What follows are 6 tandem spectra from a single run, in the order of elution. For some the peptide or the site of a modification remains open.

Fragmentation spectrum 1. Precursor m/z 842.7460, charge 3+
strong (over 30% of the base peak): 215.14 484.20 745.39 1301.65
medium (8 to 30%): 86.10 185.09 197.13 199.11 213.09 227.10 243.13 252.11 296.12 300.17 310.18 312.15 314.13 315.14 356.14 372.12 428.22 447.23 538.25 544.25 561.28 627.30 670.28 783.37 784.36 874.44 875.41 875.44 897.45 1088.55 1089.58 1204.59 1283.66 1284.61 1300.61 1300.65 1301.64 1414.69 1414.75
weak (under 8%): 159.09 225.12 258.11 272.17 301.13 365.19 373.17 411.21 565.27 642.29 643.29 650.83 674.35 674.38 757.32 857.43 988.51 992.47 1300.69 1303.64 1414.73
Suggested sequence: ELSPEEQWLLPDTIEAINHYK at M+1 (80%)
Peak assignments: y11 isotope 1301.65, internal PEEQ 484.20, a2 215.14, y6 745.39, internal SPE 314.13, internal PEE 356.14, y7 isotope 875.44, y4 561.28, y11 isotope 1301.64, internal PEEQW 670.28, b2 243.13, y11 1300.65, y3 447.23, b5-H2O 538.25, b3-H2O 312.15, internal SPE-H2O 296.12, y7 874.44, internal PDTIEA 627.30, internal PEEQWL isotope 784.36, y2 310.18, y4-NH3 544.25, internal PEEQWL 783.37, immonium W 159.09, b2-H2O 225.12, internal INH 365.19, y11++ 650.83

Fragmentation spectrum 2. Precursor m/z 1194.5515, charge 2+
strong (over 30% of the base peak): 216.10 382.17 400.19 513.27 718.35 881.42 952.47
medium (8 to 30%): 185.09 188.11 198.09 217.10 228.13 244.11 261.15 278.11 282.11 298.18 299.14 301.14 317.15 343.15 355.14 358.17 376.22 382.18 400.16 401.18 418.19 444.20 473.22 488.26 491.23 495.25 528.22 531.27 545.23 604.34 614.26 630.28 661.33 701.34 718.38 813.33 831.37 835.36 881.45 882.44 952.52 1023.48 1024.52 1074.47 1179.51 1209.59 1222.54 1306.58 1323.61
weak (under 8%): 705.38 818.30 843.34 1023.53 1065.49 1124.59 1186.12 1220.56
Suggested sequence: [+57.0215]-SATTLFGSGWNWAAYNLDTQK (75%)
Peak assignments: b4-H2O 400.19, y8 952.47, b5-H2O 513.27, b2 216.10, y3 376.22, b3-H2O 299.14, b4 418.19, y5 604.34, y10 1209.59, y6 718.38, y6-NH3 701.34, b5 531.27, internal NL 228.13, y11 1323.61, b2-H2O 198.09, y7 881.45, y11-NH3 1306.58, b3 317.15, internal GW 244.11, y9 1023.53, b10 1065.49

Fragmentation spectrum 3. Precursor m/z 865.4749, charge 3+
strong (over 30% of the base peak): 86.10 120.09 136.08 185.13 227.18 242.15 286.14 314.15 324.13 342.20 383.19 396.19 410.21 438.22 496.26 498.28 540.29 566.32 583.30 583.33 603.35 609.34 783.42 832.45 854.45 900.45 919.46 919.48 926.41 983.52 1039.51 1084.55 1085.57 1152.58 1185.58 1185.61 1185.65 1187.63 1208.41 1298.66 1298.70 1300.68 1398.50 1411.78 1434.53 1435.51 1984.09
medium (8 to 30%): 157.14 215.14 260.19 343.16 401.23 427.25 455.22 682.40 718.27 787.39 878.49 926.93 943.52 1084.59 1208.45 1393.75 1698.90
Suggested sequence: IALQNAVSVSSLLLTTEATVH[+57.0215]EIK (30%); or IALQNAVSVSSLLLTTEATVHE[+57.0215]IK (10%)
The peaks do not settle the modification site.
Peak assignments, assuming the first: y4 583.33, y10 1185.61, y11 1298.70, y8 983.52, y18 1984.09, y9 1084.55, b2 185.13, y12 1411.78, internal QNA 314.15, y15 1698.90, y2 260.19, y12-H2O 1393.75, y5 682.40

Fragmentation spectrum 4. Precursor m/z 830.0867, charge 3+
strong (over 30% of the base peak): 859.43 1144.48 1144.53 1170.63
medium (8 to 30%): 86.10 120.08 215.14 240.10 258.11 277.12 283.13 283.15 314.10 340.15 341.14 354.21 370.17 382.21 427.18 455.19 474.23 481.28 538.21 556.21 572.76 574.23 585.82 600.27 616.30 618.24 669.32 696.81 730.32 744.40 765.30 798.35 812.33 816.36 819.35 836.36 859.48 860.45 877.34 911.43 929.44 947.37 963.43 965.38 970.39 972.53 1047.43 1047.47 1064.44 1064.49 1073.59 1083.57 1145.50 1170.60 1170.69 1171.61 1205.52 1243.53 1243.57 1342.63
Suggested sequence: EIDSEIELFEIPTIN[+0.9840]ENQIIK (40%); or EIDSEIELFEIPTINEN[+0.9840]QIIK (35%); or EIDSEIELFEIPTINENQ[+0.9840]IIK (10%)
The peaks do not settle the modification site.
Protein match: DEAD-box ATP-dependent RNA helicase RhpA (rhpA, O25029)
Peak assignments, assuming the first: y10 1170.63, y7 859.43, y20-NH3++ 1171.61, b7 816.36, b3-H2O 340.15, b8-H2O 911.43, y10++ 585.82, b8 929.44, b5 574.23, b4-H2O 427.18, b7-H2O 798.35, y9 1073.59, b5-H2O 556.21, immonium F 120.08, a2 215.14, y8 972.53

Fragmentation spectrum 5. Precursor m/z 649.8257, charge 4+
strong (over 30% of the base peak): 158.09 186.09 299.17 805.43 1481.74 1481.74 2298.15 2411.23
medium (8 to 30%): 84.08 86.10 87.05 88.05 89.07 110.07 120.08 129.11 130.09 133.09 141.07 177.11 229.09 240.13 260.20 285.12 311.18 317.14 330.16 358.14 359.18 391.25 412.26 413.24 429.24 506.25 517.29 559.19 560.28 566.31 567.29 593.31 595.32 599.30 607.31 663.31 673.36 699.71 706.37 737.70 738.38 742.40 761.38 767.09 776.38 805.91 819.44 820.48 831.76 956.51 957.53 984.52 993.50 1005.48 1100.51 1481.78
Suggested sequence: unidentified

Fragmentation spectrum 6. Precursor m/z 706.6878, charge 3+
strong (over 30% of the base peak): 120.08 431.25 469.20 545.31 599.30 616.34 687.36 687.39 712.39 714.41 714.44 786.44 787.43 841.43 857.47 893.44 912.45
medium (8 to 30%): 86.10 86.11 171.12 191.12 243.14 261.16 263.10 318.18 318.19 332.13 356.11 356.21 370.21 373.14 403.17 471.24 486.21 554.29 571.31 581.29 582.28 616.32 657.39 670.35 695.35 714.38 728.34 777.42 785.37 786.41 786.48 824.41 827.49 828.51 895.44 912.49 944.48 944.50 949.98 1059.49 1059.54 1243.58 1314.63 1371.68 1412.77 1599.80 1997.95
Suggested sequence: QDELLLEAFN[+0.9840]SAVAANIGNK (98%)
PTMs: deamidation on N10 | Backbone bonds with an ion: 14 of 19 | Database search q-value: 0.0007
Peak assignments: y8 786.44, y7 687.39, y6 616.34, b7 841.43, immonium F 120.08, y5 545.31, b4-NH3 469.20, y9 857.47, y4 431.25, b5 599.30, b6 712.39, y3 318.18, b4 486.21, b9 1059.54, y7-NH3 670.35, y2 261.16, b5-NH3 582.28, internal FN[+0.9840] 263.10, b11-H2O 1243.58, y10 944.50, b6-NH3 695.35, b8-NH3 895.44, immonium L/I 86.10, b12-H2O 1314.63, internal EL 243.14, b3-NH3 356.11, a5 571.31, b5-H2O 581.29, b7-NH3 824.41, internal AANI 370.21

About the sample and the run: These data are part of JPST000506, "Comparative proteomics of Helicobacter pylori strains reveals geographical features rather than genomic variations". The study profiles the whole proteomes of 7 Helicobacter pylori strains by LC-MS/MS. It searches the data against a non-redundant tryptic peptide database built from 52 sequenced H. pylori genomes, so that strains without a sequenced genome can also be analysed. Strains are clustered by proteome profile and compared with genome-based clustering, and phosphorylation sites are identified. Sample details: organism: Helicobacter pylori. Peptides were generated by digestion with trypsin.